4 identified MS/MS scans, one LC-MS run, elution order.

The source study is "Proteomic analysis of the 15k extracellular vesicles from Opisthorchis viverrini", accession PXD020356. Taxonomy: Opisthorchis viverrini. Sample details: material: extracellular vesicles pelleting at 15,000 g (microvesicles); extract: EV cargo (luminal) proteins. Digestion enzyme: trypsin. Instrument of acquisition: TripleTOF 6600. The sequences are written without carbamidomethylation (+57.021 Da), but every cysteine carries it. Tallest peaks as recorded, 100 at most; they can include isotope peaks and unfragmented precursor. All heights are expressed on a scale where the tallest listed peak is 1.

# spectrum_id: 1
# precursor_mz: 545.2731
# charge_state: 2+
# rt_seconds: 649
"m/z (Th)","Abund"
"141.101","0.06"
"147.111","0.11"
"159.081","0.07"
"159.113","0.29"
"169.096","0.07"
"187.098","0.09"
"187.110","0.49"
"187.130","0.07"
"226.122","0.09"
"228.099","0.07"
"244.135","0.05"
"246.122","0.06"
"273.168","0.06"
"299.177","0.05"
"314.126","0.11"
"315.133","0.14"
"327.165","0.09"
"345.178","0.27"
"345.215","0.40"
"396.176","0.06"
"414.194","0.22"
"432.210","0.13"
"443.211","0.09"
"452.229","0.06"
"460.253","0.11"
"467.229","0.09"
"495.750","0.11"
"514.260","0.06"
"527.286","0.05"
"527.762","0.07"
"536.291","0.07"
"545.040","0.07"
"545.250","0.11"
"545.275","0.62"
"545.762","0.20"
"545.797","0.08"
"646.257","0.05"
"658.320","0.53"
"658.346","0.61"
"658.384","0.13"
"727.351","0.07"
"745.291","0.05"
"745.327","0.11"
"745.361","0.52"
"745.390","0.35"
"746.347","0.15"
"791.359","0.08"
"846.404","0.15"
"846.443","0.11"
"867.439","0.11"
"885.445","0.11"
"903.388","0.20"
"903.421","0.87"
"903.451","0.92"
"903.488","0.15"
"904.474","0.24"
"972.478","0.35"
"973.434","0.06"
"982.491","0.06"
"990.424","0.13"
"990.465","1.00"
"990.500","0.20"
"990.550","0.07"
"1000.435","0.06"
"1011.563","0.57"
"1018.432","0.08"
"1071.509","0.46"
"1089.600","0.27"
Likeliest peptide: VSGTSPTDPTK [high, 99%]
Mass error: -3.0 ppm | Intensity explained: 51% | Protein's organism: Opisthorchis viverrini
What each peak is:
m/z 147.111: y1
m/z 159.113: a2
m/z 169.096: b2-H2O
m/z 187.110: b2
m/z 226.122: b3-H2O
m/z 244.135: b3
m/z 327.165: b4-H2O
m/z 345.178: b4
m/z 345.215: y3
m/z 414.194: b5-H2O
m/z 432.210: b5
m/z 443.211: y4-NH3
m/z 452.229: y9^2+
m/z 495.750: y10^2+
m/z 545.275: p^2+
m/z 658.346: y6
m/z 727.351: y7-H2O
m/z 745.327: b8
m/z 745.361: y7
m/z 846.404: y8
m/z 885.445: y9-H2O
m/z 903.451: y9
m/z 972.478: y10-H2O
m/z 973.434: y10-NH3
m/z 990.465: y10

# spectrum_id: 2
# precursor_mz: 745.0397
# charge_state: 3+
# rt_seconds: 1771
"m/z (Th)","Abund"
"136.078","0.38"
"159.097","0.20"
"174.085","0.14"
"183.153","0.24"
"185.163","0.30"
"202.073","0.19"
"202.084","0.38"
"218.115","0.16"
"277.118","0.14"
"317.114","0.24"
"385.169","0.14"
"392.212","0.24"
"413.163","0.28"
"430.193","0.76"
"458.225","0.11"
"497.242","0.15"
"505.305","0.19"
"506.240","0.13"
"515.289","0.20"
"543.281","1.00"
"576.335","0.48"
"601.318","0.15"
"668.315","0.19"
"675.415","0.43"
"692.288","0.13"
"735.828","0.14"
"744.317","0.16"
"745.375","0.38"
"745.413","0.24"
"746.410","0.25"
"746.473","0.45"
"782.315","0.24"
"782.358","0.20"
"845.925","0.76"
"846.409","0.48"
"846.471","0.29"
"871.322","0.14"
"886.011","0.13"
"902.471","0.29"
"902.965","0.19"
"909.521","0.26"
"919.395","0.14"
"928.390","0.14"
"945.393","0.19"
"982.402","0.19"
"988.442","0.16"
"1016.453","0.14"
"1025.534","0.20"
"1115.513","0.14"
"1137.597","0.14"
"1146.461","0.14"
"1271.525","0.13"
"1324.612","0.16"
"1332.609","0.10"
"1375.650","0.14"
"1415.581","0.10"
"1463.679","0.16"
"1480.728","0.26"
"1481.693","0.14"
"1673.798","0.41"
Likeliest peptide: NSDLLPINNDNNYAVALSASK [high, 99%]
Mass error: -2.2 ppm | Intensity explained: 50%
What each peak is:
m/z 136.078: imm(Y)
m/z 174.085: a2
m/z 202.084: b2
m/z 317.114: b3
m/z 392.212: y4
m/z 413.163: b4-NH3
m/z 430.193: b4
m/z 505.305: y5
m/z 515.289: a5
m/z 543.281: b5
m/z 576.335: y6
m/z 675.415: y7
m/z 845.925: y16^2+
m/z 902.471: y17^2+
m/z 902.965: y17^2+ M+1
m/z 909.521: y9
m/z 1137.597: y11
m/z 1324.612: b12
m/z 1463.679: y14-NH3
m/z 1480.728: y14
m/z 1673.798: y16-NH3

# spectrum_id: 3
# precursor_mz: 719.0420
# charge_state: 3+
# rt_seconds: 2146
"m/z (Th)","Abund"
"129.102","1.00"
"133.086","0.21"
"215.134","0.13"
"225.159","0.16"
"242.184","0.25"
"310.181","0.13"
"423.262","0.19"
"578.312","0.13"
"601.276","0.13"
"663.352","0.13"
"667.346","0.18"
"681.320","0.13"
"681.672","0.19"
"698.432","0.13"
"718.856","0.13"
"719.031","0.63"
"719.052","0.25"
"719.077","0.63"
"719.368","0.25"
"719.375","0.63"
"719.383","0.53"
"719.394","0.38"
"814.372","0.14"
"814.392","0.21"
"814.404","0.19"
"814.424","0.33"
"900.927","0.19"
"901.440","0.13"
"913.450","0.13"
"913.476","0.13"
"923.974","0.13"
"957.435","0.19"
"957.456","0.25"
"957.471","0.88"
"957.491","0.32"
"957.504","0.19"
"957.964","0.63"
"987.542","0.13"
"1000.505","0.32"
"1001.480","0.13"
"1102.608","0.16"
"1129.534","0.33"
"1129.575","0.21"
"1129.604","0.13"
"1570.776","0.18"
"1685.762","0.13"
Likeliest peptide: LKLDDIKEAESVFEDLYK [high, 99%]
Mass error: -2.5 ppm | Intensity explained: 33%
What each peak is:
m/z 129.102: y1-H2O
m/z 225.159: b2-NH3
m/z 242.184: b2
m/z 310.181: y2
m/z 423.262: y3
m/z 578.312: b10^2+
m/z 814.392: y6
m/z 900.927: y15^2+
m/z 913.476: y7
m/z 957.471: y16^2+
m/z 1000.505: y8
m/z 1129.534: y9
m/z 1570.776: y13

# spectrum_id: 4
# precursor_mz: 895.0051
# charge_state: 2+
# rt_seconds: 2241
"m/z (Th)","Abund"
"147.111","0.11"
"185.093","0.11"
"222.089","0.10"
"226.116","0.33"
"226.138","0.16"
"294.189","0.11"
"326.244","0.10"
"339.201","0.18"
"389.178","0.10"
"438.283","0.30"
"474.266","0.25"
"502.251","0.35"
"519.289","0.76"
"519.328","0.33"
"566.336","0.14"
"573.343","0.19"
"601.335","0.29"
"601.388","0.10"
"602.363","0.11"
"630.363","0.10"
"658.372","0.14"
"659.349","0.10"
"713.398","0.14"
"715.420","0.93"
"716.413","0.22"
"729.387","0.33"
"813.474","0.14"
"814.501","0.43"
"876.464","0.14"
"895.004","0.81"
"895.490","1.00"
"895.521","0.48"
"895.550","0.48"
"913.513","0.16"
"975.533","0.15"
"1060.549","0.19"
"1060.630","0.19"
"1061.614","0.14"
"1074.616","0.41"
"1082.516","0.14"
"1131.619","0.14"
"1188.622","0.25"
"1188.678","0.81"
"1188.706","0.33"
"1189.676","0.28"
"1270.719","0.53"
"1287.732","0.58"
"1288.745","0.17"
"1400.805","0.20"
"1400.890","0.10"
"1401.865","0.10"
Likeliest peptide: YPQLVGAFVVPVPQFK [high, 99%]
Mass error: -1.0 ppm | Intensity explained: 52%
What each peak is:
m/z 147.111: y1
m/z 339.201: internal PQL
m/z 389.178: b3
m/z 519.289: y4
m/z 566.336: y10^2+
m/z 573.343: a5
m/z 601.335: b5
m/z 715.420: y6
m/z 729.387: b7
m/z 813.474: y15^2+
m/z 876.464: b8
m/z 895.004: p^2+
m/z 975.533: b9
m/z 1060.630: y9
m/z 1074.616: b10
m/z 1188.678: y11
m/z 1189.676: y11 M+1
m/z 1270.719: b12
m/z 1287.732: y12
m/z 1288.745: y12 M+1
m/z 1400.805: y13